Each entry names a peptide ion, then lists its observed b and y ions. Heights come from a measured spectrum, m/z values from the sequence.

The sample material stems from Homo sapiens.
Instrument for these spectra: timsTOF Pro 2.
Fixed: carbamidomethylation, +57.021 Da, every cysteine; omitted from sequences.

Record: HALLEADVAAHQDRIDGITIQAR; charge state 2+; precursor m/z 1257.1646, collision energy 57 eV
750.38 109 b7
758.45 532 y7
873.48 869 y8
920.48 999 b9
1142.66 727 y10
1257.69 543 y11

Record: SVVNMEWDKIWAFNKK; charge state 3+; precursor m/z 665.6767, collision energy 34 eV
275.21 344 y2
389.25 289 y3
453.76 392 y7(2+)
517.81 362 y8(2+)
531.26 202 b5
536.32 263 y4
545.26 190 b9(2+)
575.32 508 y9(2+)
607.36 698 y5
668.36 448 y10(2+)
732.89 487 y11(2+)
793.44 267 y6
798.41 362 y12(2+)
846.38 267 b7
855.43 999 y13(2+)
860.91 413 b14(2+)
904.96 939 y14(2+)
906.52 289 y7
954.50 577 y15(2+)
1034.61 306 y8
1089.50 301 b9
1149.64 267 y9
1202.59 641 b10
1335.72 310 y10
1459.70 90 b12
1464.76 237 y11
1595.80 39 y12

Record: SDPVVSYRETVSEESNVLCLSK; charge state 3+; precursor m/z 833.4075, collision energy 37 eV
234.14 516 y2
300.12 294 b3
347.23 189 y3
360.21 43 y6(2+)
399.19 691 b4
452.73 43 b8(2+)
460.75 402 y8(2+)
498.26 871 b5
507.26 298 y4
567.77 459 b10(2+)
585.29 298 b6
589.79 644 y10(2+)
617.31 469 b11(2+)
620.34 999 y5
633.31 308 y11(2+)
660.83 464 b12(2+)
682.84 445 y12(2+)
719.41 346 y6
725.35 412 b13(2+)
789.87 398 b14(2+)
797.89 431 y14(2+)
833.38 734 b15(2+)
833.45 464 y7
875.94 492 y15(2+)
904.45 549 b8
920.49 265 y8
939.94 317 b17(2+)
957.47 677 y16(2+)
996.48 421 b18(2+)
1000.98 530 y17(2+)
1033.49 312 b9
1049.53 350 y9
1050.52 691 y18(2+)
1076.50 322 b19(2+)
1100.05 246 y19(2+)
1133.04 497 b20(2+)
1134.54 194 b10
1148.58 724 y20(2+)
1176.55 365 b21(2+)
1178.57 402 y10
1233.61 294 b11
1265.60 99 y11
1449.69 436 b13

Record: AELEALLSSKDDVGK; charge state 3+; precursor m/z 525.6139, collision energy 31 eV
303.20 418 y3
314.17 551 b3
418.21 418 y8(2+)
418.23 287 y4
443.21 294 b4
474.75 348 y9(2+)
514.25 107 b5
531.30 999 y10(2+)
533.26 267 y5
566.81 348 y11(2+)
627.33 134 b6
631.34 311 y12(2+)
661.35 174 y6
687.88 454 y13(2+)
740.42 344 b7
748.38 247 y7
835.42 351 y8
914.48 184 b9
948.50 324 y9
1061.58 110 y10
1132.62 180 y11

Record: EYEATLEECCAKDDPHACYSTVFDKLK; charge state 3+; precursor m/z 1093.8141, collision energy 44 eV
388.29 999 y3
493.19 798 b4
594.24 263 b5
734.87 929 y12(2+)
749.46 639 y6
783.39 920 y13(2+)
898.42 675 y15(2+)
937.54 508 y8
974.89 929 b16(2+)
1010.41 902 b17(2+)
1078.00 561 y18(2+)
1260.63 508 y10
1287.06 368 y21(2+)
1315.53 666 b22(2+)

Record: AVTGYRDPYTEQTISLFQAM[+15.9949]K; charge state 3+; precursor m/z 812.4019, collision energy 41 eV
294.15 599 y2
329.18 297 b4
365.19 608 y3
493.24 307 y4
512.25 524 b9(2+)
562.77 386 b10(2+)
591.81 504 y10(2+)
627.29 440 b11(2+)
640.31 761 y5
648.35 292 b6
656.33 109 y11(2+)
691.32 603 b12(2+)
706.86 430 y12(2+)
741.85 846 b13(2+)
753.40 955 y6
763.37 781 b7
840.43 698 y7
841.90 257 b15(2+)
860.43 317 b8
894.43 321 y15(2+)
898.45 406 b16(2+)
953.51 944 y8
972.48 331 y16(2+)
1023.49 999 b9
1054.01 351 y17(2+)
1054.56 682 y9
1082.52 153 y18(2+)
1124.54 188 b10
1133.05 831 y19(2+)
1182.58 163 y20(2+)
1182.62 450 y10
1253.58 445 b11
1311.66 198 y11
1381.64 228 b12
1412.71 366 y12
1482.69 307 b13

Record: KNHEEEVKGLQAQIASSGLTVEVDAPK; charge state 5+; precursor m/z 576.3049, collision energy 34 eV
243.15 361 b2
244.17 169 y2
315.20 445 y3
379.21 305 y7(2+)
380.20 244 b3
430.23 351 y4
509.25 287 b4
526.26 356 b9(2+)
529.30 546 y5
582.80 225 b10(2+)
638.29 142 b5
646.83 704 b11(2+)
658.34 865 y6
682.35 597 b12(2+)
746.38 999 b13(2+)
757.41 137 y7
767.33 112 b6
793.43 206 y16(2+)
802.92 568 b14(2+)
838.44 372 b15(2+)
858.46 142 y8
866.40 471 b7
925.47 147 b17(2+)
953.98 260 b18(2+)
971.54 123 y9
994.50 70 b8
1010.53 195 b19(2+)
1028.56 72 y10
1051.52 262 b9
1164.60 155 b10
1273.66 83 y13
1363.70 177 b12
1491.76 204 b13

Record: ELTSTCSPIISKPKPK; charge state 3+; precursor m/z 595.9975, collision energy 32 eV
342.72 657 y6(2+)
469.31 693 y4
547.85 747 y10(2+)
597.41 765 y5
684.44 837 y6
721.91 198 y13(2+)
772.43 999 y14(2+)
779.32 612 b7
797.52 495 y7
876.38 594 b8
910.61 531 y8
989.46 576 b9
1007.66 432 y9
1189.58 81 b11

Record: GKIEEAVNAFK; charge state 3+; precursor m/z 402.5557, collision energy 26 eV
240.13 999 y4(2+)
479.26 542 y4
557.29 542 b5
578.33 432 y5
649.37 533 y6

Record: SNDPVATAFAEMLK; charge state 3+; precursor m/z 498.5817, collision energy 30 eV
317.11 874 b3
391.24 306 y3
414.16 531 b4
513.23 637 b5
520.28 999 y4
584.27 312 b6
591.32 693 y5
685.32 518 b7
738.39 637 y6
809.42 593 y7
910.47 237 y8
981.51 312 y9
1080.58 312 y10

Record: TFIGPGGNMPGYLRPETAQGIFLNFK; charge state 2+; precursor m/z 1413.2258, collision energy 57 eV
408.22 999 y3
668.38 416 y5
838.48 297 y7
875.41 844 b9
1037.58 619 y9

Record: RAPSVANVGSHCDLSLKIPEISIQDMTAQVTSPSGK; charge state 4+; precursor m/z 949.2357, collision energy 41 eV
388.22 952 y4
576.30 999 y6
675.37 330 y7
803.43 773 y8
896.96 782 b17(2+)
953.50 886 b18(2+)
975.51 537 y10
1066.55 631 b20(2+)
1221.58 358 y12
1223.15 877 b23(2+)
1500.24 85 y28(2+)

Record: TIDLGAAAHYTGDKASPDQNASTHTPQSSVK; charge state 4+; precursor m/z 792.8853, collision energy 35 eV
215.14 906 b2
330.17 844 b3
442.24 999 y8(2+)
443.25 803 b4
500.27 762 b5
571.31 515 b6
571.79 752 y11(2+)
642.35 731 b7
645.36 731 y6
692.84 855 y13(2+)
713.38 525 b8
743.37 690 b15(2+)
746.40 484 y7
798.88 783 y15(2+)
883.46 103 y8
892.93 598 b18(2+)
1286.60 412 b13

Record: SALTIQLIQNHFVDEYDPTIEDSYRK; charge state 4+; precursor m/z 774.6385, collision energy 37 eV
373.21 546 b4
553.31 661 y4
554.79 999 y9(2+)
612.30 669 y10(2+)
668.34 238 y5
727.43 353 b7
758.35 453 y12(2+)
797.38 361 y6
840.52 169 b8
855.45 638 b15(2+)
910.46 776 y7
938.93 453 y15(2+)
994.49 361 b17(2+)
1007.46 953 y16(2+)
1011.51 169 y8
1108.56 423 y9
1128.51 599 y18(2+)
1185.06 546 y19(2+)
1223.59 538 y10
1241.60 369 y20(2+)